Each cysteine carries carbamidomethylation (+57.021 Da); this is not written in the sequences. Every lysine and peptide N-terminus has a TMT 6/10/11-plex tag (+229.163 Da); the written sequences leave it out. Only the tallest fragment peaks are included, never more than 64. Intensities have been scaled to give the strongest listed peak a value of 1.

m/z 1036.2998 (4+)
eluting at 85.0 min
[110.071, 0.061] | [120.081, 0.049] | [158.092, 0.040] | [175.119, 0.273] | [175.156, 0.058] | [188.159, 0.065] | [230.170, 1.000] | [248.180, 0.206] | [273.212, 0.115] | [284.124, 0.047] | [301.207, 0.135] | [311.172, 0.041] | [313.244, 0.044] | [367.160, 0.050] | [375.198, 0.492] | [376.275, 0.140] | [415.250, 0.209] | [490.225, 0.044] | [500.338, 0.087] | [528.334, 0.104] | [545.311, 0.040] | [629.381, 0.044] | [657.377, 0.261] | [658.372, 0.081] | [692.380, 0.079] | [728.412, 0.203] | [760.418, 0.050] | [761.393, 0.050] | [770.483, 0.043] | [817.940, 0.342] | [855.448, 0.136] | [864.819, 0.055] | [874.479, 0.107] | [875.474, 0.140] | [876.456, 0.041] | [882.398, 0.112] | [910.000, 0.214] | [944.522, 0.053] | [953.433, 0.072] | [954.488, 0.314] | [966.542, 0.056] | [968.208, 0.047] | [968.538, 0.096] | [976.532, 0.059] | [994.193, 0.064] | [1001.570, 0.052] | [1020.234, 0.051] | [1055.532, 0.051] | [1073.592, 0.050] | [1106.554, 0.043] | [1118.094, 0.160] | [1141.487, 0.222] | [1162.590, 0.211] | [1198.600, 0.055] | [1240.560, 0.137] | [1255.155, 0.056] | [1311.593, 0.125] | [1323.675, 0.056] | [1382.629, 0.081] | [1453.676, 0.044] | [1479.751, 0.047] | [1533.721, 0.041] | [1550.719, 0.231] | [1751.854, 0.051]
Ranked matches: {"ANLEAFTADKDIAITSDKPAAAVGMAGSFTDAER": "99%"}
Molecular formula: C172[13C]12H296N43[15N]3O59S
Calculated monoisotopic mass: 4141.1610 Da
Precursor mass error: +2.2 ppm
Explained intensity: 80%
Bonds covered: 27 of 33
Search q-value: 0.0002
Organism: Mus musculus
Measured neutral mass: 4141.170 Da
Labelled peaks: cleaved tag (230.170) | y3 (375.198) | b11^2+ (817.940) | y17^2+ (954.488) | y1 (175.119) | b4 (657.377) | y16 (1550.719) | y11 (1141.487) | b13^2+ (910.000) | b9 (1162.590) | b2 (415.250) | b5 (728.412) | b17^2+ (1118.094) | b6 (875.474) | y12 (1240.560) | b1 (301.207) | y13 (1311.593) | a1 (273.212) | y8 (882.398) | b12^2+ (874.479) | b3 (528.334) | b22^3+ iso1 (968.538) | a3 (500.338) | y14 (1382.629) | y9 (953.433) | y25^3+ (994.193) | b7 (976.532) | b14^2+ (966.542) | b18^3+ (864.819) | b21^3+ (944.522) | y19^2+ (1055.532) | b24^3+ (1020.234) | b10^2+ (760.418) | imm F (120.081) | b22^3+ (968.208) | y15 (1453.676) | y4 (490.225) | a4 (629.381) | internal PAAA (311.172) | y1-NH3 (158.092)

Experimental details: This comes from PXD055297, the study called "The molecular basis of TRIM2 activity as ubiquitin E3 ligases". Species listed for the study: Homo sapiens and Mus musculus. The sample: method: TMT isobaric labelling, high pH reversed-phase fractionation, nanoLC-MS/MS DDA; fraction: fraction 3. Enzymatic digestion was performed using trypsin. Fragmentation was done with HCD.